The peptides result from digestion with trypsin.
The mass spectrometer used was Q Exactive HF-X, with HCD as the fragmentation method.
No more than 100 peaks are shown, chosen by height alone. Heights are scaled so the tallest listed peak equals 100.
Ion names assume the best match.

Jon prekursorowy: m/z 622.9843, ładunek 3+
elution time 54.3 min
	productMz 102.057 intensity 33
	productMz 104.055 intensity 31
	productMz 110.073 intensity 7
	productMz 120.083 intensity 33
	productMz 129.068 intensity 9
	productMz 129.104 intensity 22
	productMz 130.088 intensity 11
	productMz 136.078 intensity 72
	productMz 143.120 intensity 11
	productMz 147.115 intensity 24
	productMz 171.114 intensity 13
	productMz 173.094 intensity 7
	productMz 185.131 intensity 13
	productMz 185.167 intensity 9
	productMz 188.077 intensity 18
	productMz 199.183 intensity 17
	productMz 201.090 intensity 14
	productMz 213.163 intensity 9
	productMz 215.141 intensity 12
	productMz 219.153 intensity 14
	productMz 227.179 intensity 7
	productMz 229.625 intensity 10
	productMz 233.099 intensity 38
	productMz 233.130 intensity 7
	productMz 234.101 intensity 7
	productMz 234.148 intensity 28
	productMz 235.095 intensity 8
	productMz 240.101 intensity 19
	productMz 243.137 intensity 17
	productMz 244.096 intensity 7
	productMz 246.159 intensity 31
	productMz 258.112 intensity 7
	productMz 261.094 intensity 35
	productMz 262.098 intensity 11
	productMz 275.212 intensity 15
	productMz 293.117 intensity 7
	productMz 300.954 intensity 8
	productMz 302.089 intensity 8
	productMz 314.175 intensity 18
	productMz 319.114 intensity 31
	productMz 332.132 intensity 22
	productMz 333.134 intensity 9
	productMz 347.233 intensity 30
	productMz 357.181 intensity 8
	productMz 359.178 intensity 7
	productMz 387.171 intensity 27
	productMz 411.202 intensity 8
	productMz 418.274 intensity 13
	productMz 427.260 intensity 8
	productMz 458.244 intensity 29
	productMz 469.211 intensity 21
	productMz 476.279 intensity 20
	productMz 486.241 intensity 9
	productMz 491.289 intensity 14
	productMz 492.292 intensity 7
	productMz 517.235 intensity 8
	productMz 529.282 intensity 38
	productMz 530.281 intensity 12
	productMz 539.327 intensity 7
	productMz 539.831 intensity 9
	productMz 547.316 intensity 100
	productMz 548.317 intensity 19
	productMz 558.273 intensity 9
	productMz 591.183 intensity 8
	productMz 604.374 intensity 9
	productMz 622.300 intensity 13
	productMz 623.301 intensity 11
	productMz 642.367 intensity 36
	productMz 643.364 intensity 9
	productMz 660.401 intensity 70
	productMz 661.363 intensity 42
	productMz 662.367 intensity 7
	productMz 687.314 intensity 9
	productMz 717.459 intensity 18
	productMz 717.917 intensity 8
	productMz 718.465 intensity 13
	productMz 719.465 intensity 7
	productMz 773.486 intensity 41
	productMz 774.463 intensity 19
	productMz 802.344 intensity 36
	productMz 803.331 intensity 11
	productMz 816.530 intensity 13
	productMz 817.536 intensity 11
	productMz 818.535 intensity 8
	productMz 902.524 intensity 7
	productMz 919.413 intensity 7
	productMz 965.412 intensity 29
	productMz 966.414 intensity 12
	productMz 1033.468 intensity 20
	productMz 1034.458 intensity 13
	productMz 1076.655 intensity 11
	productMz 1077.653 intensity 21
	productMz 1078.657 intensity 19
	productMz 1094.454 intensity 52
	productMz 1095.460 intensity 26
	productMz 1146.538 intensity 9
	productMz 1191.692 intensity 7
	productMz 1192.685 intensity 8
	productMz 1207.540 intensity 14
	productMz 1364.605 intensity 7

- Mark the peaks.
  y1 147.115
y2 234.148
y3 347.233
y4 476.279
y5 547.316
y6 660.401
y7 773.486
y8 902.524
b2 173.094
b4 411.202
b5 558.273
b6 687.314
b7 802.344
b8 965.412
b9 1094.454
b10 1207.540
y1-H2O 129.104
y1-NH3 130.088
a5 530.281
int. LAE 314.175
int. ELLA 427.260
Imm-E 102.057
Imm-H 110.073
Imm-F 120.083
Imm-Y 136.078
y5 iso1 548.317
b8 iso1 966.414
b9 iso1 1095.460

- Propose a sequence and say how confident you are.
  ATTHFEDYELLAELSK (prob. 99%)
Likely also present: MEAVLENPYVLITDKK, 3+, precursor 621.68. Ions: b2 261.094, y2 275.212, b3 332.132, y4 491.289, y5 604.374, y6 717.459, y7 816.530, y9 1076.655